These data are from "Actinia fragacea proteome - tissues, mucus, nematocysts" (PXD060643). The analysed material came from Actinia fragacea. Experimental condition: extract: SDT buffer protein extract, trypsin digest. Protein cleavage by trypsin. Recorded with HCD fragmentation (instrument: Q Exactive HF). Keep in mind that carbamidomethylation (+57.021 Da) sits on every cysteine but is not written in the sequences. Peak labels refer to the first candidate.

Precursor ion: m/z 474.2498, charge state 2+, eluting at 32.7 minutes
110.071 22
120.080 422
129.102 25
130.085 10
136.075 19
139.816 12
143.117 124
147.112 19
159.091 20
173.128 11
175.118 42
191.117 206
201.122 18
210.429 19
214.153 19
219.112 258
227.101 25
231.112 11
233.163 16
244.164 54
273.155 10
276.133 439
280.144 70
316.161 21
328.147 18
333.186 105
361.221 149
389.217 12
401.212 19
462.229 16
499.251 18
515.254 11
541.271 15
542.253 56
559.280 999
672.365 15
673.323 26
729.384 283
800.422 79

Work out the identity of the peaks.
immonium F at 120.08, y(1) at 175.12, a(2) at 191.12, b(2) at 219.11, internal-PE at 227.10, b(3) at 276.13, y(5)^2+ at 280.14, y(3)-NH3 at 316.16, internal-PET at 328.15, y(3) at 333.19, a(4) at 361.22, b(4) at 389.22, y(4) at 462.23, y(5)-H2O at 541.27, y(5)-NH3 at 542.25, y(5) at 559.28, y(6) at 672.37, y(7) at 729.38, y(8) at 800.42

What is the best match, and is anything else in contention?
FAGIPETGR
Assignment confidence: firm, 99%
Lower-ranked matches: nothing close

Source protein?
50 kDa hatching enzyme-like (LOC116289243, A0A6P8HHB5, Actinia tenebrosa), residues 55 to 63.

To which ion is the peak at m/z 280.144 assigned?
m/z 280.144, ion y(5)^2+, the last 5 residues (PETGR), charge 2+.